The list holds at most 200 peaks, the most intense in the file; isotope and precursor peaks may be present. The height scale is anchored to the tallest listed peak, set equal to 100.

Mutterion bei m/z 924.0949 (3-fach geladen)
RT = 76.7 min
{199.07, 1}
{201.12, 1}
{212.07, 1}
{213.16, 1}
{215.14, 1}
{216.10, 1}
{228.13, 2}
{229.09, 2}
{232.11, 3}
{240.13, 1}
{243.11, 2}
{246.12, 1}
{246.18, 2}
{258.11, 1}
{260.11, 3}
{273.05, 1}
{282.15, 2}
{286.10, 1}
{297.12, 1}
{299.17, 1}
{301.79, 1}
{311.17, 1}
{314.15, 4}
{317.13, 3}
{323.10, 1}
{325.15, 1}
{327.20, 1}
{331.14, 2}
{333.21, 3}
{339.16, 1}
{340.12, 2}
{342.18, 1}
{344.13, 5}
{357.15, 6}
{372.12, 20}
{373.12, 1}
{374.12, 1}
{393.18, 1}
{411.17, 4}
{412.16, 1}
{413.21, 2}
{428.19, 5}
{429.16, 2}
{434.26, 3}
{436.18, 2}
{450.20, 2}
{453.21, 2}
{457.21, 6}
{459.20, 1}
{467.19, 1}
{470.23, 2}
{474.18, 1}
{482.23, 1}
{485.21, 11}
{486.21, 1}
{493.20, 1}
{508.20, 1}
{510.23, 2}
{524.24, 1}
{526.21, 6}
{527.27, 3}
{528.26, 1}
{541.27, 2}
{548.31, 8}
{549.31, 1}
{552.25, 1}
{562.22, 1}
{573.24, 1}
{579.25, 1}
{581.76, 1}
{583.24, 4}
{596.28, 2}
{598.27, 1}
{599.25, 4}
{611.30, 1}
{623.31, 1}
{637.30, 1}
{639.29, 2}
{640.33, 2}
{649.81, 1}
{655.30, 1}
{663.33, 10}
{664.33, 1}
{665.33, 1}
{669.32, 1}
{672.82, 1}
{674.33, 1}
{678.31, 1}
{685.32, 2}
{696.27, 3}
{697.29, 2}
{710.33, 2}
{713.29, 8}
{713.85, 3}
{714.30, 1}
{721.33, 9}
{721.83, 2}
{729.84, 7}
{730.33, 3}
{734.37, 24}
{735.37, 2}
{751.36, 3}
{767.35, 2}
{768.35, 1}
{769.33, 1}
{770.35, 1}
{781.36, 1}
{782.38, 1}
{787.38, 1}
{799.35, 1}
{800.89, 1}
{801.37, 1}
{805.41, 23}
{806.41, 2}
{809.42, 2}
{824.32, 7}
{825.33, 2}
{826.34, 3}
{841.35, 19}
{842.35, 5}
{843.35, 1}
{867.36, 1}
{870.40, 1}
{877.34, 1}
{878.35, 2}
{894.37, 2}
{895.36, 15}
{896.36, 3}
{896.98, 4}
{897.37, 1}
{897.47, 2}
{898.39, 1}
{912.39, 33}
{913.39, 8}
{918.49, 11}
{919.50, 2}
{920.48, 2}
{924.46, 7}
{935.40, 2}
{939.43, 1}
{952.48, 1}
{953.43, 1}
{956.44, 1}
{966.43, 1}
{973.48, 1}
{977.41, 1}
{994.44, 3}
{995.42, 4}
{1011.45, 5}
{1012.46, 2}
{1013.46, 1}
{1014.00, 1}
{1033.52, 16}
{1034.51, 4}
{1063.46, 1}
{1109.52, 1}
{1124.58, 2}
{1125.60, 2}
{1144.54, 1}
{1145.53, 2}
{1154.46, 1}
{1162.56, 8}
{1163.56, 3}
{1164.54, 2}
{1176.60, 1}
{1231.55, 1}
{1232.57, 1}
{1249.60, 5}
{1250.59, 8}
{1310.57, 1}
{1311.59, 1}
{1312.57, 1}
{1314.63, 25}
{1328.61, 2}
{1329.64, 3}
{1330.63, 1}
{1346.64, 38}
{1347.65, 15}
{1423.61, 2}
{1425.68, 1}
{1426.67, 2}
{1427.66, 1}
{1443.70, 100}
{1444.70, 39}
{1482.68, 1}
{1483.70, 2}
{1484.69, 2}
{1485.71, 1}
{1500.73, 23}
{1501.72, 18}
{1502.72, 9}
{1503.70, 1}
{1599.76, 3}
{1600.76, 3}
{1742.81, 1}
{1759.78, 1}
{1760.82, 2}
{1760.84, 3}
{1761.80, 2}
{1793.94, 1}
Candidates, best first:
1. C(pyrocam)EVINNQAVC(cam)VGPPSEDLAADNTSVK (0.75)
Neutral mass: 2769.263 Da
Interpreted peaks: 246.18 y2, 333.21 y3, 434.26 y4, 548.31 y5, 663.33 y6, 734.37 y7, 805.41 y8, 918.49 y9, 1033.52 y10, 1162.56 y11, 1249.60 y12, 1346.64 y13, 1443.70 y14, 1500.73 y15, 273.05 b2, 372.12 b3, 485.21 b4, 599.25 b5, 713.29 b6, 841.35 b7, 912.39 b8, 1011.45 b9, 1144.54 y11-H2O, 1145.53 y11-NH3, 1232.57 y12-NH3, 1425.68 y14-H2O, 1426.67 y14-NH3, 1483.70 y15-NH3, 467.19 b4-H2O, 824.32 b7-NH3, 894.37 b8-H2O, 895.36 b8-NH3, 994.44 b9-NH3, 1154.46 b10-NH3, 344.13 a3, 457.21 a4, 213.16 internal-VI, 216.10 internal-NT, 228.13 internal-IN, 229.09 internal-NN, 232.11 internal-VC(cam)-CO, 243.11 internal-NQ, 258.11 internal-AAD, 260.11 internal-VC(cam), 282.15 internal-PPS, 299.17 internal-QAV, 314.15 internal-NQA, 317.13 internal-C(cam)VG, 327.20 internal-VIN, 331.14 internal-AVC(cam), 339.16 internal-GPPS, 342.18 internal-INN, 357.15 internal-NNQ, 413.21 internal-NQAV, 428.19 internal-NNQA, 429.16 internal-PSED, 459.20 internal-QAVC(cam), 470.23 internal-INNQ, 526.21 internal-PPSED, 639.29 internal-PPSEDL, 373.12 b3 iso1, 486.21 b4 iso1, 549.31 y5 iso1, 664.33 y6 iso1, 714.30 b6 iso1, 735.37 y7 iso1, 806.41 y8 iso1, 825.33 b7-NH3 iso1, 842.35 b7 iso1, 843.35 b7 iso2, 896.36 b8-NH3 iso1, 913.39 b8 iso1, 919.50 y9 iso1, 1012.46 b9 iso1, 1013.46 b9 iso2, 1034.51 y10 iso1, 1163.56 y11 iso1, 1347.65 y13 iso1, 1427.66 y14-NH3 iso1, 1444.70 y14 iso1, 1501.72 y15 iso1, 1502.72 y15 iso2

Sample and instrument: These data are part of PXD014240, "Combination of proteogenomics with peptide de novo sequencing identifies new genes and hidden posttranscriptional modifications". Organism(s): Sordaria macrospora. The peptides come from proteins digested with trypsin.